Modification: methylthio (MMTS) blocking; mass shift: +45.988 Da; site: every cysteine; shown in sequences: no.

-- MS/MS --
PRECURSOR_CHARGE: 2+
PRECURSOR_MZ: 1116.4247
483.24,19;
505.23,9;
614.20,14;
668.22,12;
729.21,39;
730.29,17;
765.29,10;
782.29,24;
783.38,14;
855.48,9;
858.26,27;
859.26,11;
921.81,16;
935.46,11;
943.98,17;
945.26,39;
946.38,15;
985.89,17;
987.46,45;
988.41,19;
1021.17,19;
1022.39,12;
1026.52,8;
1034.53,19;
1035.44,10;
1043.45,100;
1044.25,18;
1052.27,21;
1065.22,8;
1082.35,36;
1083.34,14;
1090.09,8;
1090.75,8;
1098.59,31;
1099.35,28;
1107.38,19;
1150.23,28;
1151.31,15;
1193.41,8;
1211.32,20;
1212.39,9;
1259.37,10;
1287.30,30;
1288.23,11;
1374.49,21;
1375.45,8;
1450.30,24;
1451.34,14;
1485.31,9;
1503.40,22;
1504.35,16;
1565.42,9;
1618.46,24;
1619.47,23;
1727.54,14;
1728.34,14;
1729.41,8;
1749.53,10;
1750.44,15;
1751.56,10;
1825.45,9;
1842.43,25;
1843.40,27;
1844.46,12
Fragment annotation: y4 505.23 | y5 668.22 | y6 782.29 | y7 945.26 | y8 1082.35 | y9 1211.32 | y10 1374.49 | y11 1503.40 | y12 1618.46 | y13 1749.53 | y14²⁺ 943.98 | y15²⁺ 987.46 | b4 483.24 | b5 614.20 | b6 729.21 | b7 858.26 | b8 1021.17 | b9 1150.23 | b10 1287.30 | b11 1450.30 | b13 1727.54 | b14 1842.43 | b14²⁺ 921.81 | b15²⁺ 985.89 | b16²⁺ 1043.45 | y8-NH3 1065.22 | y9-H2O 1193.41 | b14-NH3 1825.45 | p-H2O²⁺ 1107.38 | b6+i 730.29 | y6+i 783.38 | b7+i 859.26 | y7+i 946.38 | y8+i 1083.34 | b9+i 1151.31 | y9+i 1212.39 | b10+i 1288.23 | y10+i 1375.45 | b11+i 1451.34 | y11+i 1504.35 | y12+i 1619.47 | b14+i 1843.40
Possible identities:
1. [Acetyl]-SESHMDEYEHYNYDQDK (confident, 99%)
PTMs: acetylation on the N-terminus; Formula: C94H126N24O38S; Error: -1.7 ppm; Protein: Nuclear protein 1 (BEMITA_LOCUS1209, A0A9N9ZXX4); Residues: 2-18; Species: Bemisia tabaci

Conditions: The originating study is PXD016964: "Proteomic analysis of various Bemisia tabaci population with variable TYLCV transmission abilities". In terms of species, the sample is from Bemisia tabaci. Conditions of this sample: material: whole adult insects; medium: cotton seedlings. Peptides were generated by digestion with trypsin. Instrument: LTQ Orbitrap Velos. Fragments were measured at unit resolution, so match them within 0.5 m/z.